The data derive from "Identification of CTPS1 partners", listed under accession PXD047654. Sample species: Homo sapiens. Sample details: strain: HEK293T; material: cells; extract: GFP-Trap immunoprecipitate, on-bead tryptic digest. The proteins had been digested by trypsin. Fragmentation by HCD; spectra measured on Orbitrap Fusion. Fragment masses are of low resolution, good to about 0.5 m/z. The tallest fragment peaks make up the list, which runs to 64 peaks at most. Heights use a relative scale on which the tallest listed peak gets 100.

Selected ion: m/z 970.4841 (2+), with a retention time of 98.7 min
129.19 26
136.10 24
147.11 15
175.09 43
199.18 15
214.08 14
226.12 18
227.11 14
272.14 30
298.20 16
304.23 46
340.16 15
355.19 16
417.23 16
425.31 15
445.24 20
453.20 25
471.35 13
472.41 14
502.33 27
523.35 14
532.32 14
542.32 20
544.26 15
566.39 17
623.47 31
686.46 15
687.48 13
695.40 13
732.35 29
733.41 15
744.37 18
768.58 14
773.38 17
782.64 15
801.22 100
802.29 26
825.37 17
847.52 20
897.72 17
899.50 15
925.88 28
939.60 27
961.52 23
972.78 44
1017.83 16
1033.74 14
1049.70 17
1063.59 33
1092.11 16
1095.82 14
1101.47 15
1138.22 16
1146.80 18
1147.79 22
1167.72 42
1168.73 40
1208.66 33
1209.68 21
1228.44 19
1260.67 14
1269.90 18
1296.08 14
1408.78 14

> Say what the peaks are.
| m/z | ion |
|---|---|
| 801.22 | y13++ |
| 304.23 | y2 |
| 175.09 | y1 |
| 1208.66 | b10 |
| 623.47 | y10++ |
| 732.35 | y6 |
| 502.33 | y8++ |
| 453.20 | b4 |
| 961.52 | precursor-H2O++ |
| 1209.68 | b10 isotope |
| 847.52 | y7 |
| 744.37 | y12++ |
| 566.39 | b5 |
| 733.41 | y6 isotope |
| 425.31 | a4 |
| 340.16 | b3 |
| 1408.78 | b12 |
| 532.32 | y4 |
| 695.40 | b6 |

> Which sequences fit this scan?
[-17.0265]-QLDLLELERDAEVEER
Confidence: very high
Alternatives: none in contention

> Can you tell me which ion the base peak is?
mz=801.22; ion=y13++; description=the last 13 residues (LLELERDAEVEER), charge 2+